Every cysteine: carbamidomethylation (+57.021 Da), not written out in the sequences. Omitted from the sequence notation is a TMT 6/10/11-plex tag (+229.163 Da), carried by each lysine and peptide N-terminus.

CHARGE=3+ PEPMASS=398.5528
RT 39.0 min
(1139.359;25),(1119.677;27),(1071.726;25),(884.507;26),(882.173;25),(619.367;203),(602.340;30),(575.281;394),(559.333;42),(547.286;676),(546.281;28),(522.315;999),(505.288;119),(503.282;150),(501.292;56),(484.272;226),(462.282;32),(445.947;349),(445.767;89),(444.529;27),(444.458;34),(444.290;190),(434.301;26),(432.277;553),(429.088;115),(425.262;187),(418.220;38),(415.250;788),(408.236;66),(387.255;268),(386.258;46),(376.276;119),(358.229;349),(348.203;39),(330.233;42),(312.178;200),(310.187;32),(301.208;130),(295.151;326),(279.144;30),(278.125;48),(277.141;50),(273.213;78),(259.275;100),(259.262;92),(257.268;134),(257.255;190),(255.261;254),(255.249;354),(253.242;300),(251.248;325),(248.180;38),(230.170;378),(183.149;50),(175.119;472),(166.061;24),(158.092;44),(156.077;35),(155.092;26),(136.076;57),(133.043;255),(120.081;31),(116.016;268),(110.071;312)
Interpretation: AGGCPPIHR, 99%
Mods: only the fixed ones
Molecular formula: C48[13C]4H85N16[15N]O13S
Calculated monoisotopic mass: 1192.6338 Da
Backbone bonds with an ion: 8 of 8
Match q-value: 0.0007
Stretches of unproven order: none
Ions assigned:
522.315 → y4
415.250 → b3
547.286 → a4
175.119 → y1
575.281 → b4
230.170 → whole tag
358.229 → b2
295.151 → y2-NH3
110.071 → imm H
387.255 → a3
133.043 → imm C(cam)
619.367 → y5
312.178 → y2
425.262 → y3
301.208 → b1
505.288 → y4-NH3
273.213 → a1
408.236 → y3-NH3
158.092 → y1-NH3
330.233 → a2
348.203 → internal-PIH
310.187 → y5(2+)
602.340 → y5-NH3

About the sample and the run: The sample is from Cyprinodon variegatus. Peptides were produced with trypsin as the protease. Spectra from LTQ Orbitrap Elite.